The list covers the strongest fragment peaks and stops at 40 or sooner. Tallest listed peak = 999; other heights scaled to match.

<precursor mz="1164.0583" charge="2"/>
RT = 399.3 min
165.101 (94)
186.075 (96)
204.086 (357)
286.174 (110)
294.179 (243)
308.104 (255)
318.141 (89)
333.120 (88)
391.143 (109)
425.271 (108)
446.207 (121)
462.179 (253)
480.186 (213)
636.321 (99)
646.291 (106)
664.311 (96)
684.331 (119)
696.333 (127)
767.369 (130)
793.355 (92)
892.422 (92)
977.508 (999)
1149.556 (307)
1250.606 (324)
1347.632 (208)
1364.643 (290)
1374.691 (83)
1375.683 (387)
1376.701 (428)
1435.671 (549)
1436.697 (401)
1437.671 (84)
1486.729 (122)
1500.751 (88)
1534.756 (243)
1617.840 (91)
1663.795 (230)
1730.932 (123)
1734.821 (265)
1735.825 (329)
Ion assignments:
y2 +FK: 294.179
y5 +C(+57.02)EI: 696.333
y6 +A: 767.369
y8 +PL: 977.508
y10 +GD: 1149.556
y11 +T: 1250.606
y12 +N: 1364.643
y13 +A: 1435.671
y14 +V: 1534.756
y15 +E: 1663.795
y16 +A: 1734.821
b2 +FC(+57.02): 308.104
b4 +TA: 480.186
b6 +LA: 664.311
b7 +E: 793.355
b8 +V: 892.422
y12-17: 1347.632
b3-18: 391.143
b4-18: 462.179
b6-18: 646.291
internal TAL: 286.174
internal C(+57.02)TA: 333.120
internal C(+57.02)TAL: 446.207
internal PLAC(+57.02)EI: 684.331
y16 iso1: 1735.825
ID: FC(+57.02)TALAEVANTGDPLAC(+57.02)EIFK - 99%
Molecular formula: C102H159N25O33S2
Calculated monoisotopic mass: 2326.0974 Da
Mass error: +2.0 ppm
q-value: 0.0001
Protein: N-acetyl-D-glucosamine kinase (TRIADDRAFT_58741, B3S3J0)
Observed mass: 2326.102 Da
Order not shown by the fragments: F1-C2, T3-A4, G12-D13, P14-L15, C17-I19, F20-K21

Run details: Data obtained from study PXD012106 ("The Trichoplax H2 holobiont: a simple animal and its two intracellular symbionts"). The sample analysed here came from Trichoplax sp. H2. Sample details: material: whole animals. The proteins had been digested by trypsin. Tandem mass spectra were obtained on Q Exactive by means of HCD fragmentation.